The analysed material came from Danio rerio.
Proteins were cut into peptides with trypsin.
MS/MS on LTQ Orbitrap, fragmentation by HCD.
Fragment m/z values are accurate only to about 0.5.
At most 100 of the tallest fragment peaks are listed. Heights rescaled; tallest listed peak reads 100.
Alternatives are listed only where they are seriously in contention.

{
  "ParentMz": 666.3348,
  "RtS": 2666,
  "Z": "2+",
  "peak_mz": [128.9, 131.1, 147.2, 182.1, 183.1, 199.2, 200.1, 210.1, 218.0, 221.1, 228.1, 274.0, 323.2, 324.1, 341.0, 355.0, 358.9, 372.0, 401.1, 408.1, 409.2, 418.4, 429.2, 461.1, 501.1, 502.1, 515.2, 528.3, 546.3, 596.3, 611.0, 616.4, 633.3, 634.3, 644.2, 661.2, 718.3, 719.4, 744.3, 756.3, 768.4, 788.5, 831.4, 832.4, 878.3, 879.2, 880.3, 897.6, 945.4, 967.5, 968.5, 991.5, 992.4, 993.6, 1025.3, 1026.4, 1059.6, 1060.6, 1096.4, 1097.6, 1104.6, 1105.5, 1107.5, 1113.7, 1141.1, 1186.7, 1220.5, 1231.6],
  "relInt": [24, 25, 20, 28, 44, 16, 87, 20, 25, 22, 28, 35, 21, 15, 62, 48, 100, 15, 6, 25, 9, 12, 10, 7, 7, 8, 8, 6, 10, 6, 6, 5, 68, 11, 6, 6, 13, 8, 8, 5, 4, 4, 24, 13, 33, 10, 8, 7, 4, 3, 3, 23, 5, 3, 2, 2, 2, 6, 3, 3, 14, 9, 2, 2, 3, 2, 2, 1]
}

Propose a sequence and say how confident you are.
QVLIC[+57.0215]GDQAEAK, 99%

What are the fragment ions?
y1 at 147.2, y2 at 218.0, y4 at 418.4, y5 at 546.3, y6 at 661.2, y7 at 718.3, y8 at 878.3, y9 at 991.5, y10 at 1104.6, b2 at 228.1, b3 at 341.0, y5-H2O at 528.3, y6-NH3 at 644.2, y11-NH3 at 1186.7, b2-H2O at 210.1, b3-H2O at 323.2, b5-H2O at 596.3, b7-H2O at 768.4, b9-H2O at 967.5, b9-NH3 at 968.5, b10-H2O at 1096.4, a2 at 200.1, y7 isotope at 719.4, y8 isotope at 879.2, y9 isotope at 992.4, y10 isotope at 1105.5

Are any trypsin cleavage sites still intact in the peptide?
No.